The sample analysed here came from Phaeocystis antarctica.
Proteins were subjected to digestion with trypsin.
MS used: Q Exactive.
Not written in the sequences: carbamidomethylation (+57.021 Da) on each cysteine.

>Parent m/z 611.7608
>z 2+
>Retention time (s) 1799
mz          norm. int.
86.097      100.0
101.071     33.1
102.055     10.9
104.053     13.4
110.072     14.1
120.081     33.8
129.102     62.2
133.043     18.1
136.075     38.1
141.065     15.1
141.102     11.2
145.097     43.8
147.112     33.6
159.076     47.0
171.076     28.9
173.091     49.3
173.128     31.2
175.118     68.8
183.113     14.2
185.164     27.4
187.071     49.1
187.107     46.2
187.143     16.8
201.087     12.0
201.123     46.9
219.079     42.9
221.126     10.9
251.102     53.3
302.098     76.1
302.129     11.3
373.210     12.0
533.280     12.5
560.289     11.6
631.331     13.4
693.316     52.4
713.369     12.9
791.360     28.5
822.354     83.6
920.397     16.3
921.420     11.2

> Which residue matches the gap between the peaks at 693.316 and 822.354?
The difference is 129.038, which corresponds to glutamate (E), residue mass 129.043.

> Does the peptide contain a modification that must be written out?
No, nothing to report.

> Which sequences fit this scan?
ADDVECCVVR (confidence 0.99)

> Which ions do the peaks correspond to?
102.055 immonium E | 133.043 immonium C(cam) | 159.076 a2 | 175.118 y1 | 187.071 b2 | 302.098 b3 | 533.280 y4 | 693.316 y5 | 822.354 y6 | 921.420 y7